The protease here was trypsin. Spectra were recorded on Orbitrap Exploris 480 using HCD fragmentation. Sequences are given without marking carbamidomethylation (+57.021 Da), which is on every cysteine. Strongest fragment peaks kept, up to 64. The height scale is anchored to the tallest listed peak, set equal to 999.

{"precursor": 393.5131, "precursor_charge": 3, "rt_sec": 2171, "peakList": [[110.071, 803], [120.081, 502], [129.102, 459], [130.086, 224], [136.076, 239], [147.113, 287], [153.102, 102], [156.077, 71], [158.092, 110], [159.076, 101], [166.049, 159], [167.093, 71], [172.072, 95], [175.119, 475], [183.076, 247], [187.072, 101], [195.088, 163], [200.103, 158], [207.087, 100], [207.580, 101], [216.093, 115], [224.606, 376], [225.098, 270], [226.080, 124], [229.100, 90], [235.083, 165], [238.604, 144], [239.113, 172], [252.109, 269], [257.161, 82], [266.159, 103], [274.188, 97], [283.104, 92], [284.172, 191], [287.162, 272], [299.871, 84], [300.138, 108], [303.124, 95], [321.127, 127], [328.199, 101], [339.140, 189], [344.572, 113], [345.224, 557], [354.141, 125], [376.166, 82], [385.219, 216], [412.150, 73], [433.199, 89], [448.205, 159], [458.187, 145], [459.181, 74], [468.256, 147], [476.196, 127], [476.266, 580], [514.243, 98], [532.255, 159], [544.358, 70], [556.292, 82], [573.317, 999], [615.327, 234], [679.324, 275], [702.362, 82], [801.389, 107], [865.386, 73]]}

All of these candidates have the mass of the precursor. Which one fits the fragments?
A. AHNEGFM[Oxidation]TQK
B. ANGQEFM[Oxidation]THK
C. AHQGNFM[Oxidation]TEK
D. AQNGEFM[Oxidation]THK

Chosen: D (AQNGEFM[Oxidation]THK).

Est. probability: 0.99
Fragment ions:
- 110.071: imm(H)
- 120.081: imm(F)
- 129.102: y1-H2O
- 130.086: y1-NH3
- 147.113: y1
- 183.076: b2-NH3
- 200.103: b2
- 266.159: y2-H2O
- 284.172: y2
- 354.141: b4-NH3
- 385.219: y3
- 433.199: y7^2
- 468.256: y4-CH4SO
- 514.243: y4-H2O
- 532.255: y4
- 615.327: y5-CH4SO
- 679.324: y5
- 801.389: y7-CH4SO
- 865.386: y7